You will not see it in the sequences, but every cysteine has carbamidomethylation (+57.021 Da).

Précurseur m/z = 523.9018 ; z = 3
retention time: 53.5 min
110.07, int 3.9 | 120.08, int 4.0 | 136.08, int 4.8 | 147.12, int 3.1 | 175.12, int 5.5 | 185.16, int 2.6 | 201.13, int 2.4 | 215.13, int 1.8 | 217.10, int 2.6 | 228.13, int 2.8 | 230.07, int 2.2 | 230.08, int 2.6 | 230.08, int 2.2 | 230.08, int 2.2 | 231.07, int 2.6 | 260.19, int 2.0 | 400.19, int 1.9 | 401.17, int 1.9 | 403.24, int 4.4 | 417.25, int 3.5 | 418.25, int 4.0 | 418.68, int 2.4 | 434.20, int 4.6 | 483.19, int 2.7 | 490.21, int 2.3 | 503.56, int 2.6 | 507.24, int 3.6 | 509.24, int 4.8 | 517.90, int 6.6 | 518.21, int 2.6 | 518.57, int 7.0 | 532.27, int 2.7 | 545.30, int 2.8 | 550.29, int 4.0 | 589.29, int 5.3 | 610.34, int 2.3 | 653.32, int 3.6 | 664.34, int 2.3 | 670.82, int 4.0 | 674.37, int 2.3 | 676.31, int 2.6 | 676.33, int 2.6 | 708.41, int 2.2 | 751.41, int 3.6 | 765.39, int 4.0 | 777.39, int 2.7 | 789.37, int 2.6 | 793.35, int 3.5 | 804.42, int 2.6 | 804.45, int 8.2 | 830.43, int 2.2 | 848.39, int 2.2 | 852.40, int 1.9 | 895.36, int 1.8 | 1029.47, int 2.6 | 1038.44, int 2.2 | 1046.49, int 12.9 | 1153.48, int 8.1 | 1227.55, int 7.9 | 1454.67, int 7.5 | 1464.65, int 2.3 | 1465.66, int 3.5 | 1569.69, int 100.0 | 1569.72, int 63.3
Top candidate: DNLGIIETSGDIER + a calcium ion in place of two protons (+37.947 Da) (site open), 0.90
Peak identities:
175.12 → y1+
230.08 → b2+
400.19 → b4+
417.25 → y3+
517.90 → precursor-H2O+++
532.27 → y4+
589.29 → y5+
670.82 → y12++
676.33 → y6+
777.39 → y7+
793.35 → b7+
1038.44 → b10+
1153.48 → b11+
1227.55 → y11+
1454.67 → y13+
1569.69 → precursor+

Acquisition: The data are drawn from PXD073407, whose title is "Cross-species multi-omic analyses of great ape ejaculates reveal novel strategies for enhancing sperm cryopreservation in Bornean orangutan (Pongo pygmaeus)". Organisms in this study: Pan troglodytes and Pongo pygmaeus. Digestion: trypsin. Tandem mass spectra were obtained on Orbitrap Fusion.